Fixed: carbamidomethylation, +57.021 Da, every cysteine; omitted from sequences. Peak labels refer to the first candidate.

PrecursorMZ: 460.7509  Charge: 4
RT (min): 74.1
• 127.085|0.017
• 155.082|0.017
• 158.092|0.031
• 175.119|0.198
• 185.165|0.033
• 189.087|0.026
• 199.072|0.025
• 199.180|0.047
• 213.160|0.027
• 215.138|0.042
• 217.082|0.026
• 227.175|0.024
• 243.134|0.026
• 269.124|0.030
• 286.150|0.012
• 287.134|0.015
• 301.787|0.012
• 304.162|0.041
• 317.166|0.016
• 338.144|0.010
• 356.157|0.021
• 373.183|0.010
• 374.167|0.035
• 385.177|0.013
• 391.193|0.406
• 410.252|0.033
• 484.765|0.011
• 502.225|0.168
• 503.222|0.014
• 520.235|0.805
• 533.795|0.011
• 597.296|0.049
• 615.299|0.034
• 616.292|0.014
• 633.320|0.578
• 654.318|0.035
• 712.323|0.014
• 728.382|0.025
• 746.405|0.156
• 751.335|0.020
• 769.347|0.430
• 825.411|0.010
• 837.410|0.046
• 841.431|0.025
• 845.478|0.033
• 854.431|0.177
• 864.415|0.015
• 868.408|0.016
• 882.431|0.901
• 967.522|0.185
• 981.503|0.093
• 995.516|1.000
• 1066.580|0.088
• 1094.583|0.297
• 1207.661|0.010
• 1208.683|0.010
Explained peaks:
175.12 y1 +R
304.16 y2 +E
391.19 y3 +S
520.24 y4 +E
633.32 y5 +L
317.17 y5++
746.41 y6 +L
845.48 y7 +V
155.08 b2 +GP
410.25 b4 +VR
654.32 b6 +ED
769.35 b7 +D
385.18 b7++
882.43 b8 +I
995.52 b9 +L
1094.58 b10 +V
1207.66 b11 +L
158.09 y1-NH3
286.15 y2-H2O
287.13 y2-NH3
373.18 y3-H2O
374.17 y3-NH3
502.23 y4-H2O
616.29 y5-NH3
751.34 b7-H2O
864.42 b8-H2O
127.09 a2
854.43 a8
967.52 a9
185.17 internal LV-CO
189.09 internal ES-CO
199.07 internal ES-H2O
199.18 internal IL-CO
213.16 internal LV
215.14 internal LE-CO
217.08 internal ES
227.18 internal IL
243.13 internal LE
597.30 internal PVRED
712.32 internal PVREDD
Sequences that fit: {"GPVREDDILVLLESER": "very high, 99%"}
Modifications: none
Formula: C79H134N22O28
Calculated mass: 1838.9738 Da
Mass error: +0.4 ppm
Share of listed intensity explained: 93%
Cleavages seen: 12 of 15
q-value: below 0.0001
Protein: 40S ribosomal protein S28 (SMACR_03312, A0A8S8ZXU8)
Position in protein: 47-62
Species: Sordaria macrospora
Precursor neutral mass: 1838.974 Da

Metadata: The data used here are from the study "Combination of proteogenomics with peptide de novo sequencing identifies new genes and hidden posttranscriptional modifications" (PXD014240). Organism(s): Sordaria macrospora. Recorded for this sample: strain: R19027 (wild type); genotype: wild type; genome: PRJNA391581; material: mycelium; time: 7 days; medium: BMM liquid medium; method: trypsin digestion, pH 8. enzyme=trypsin.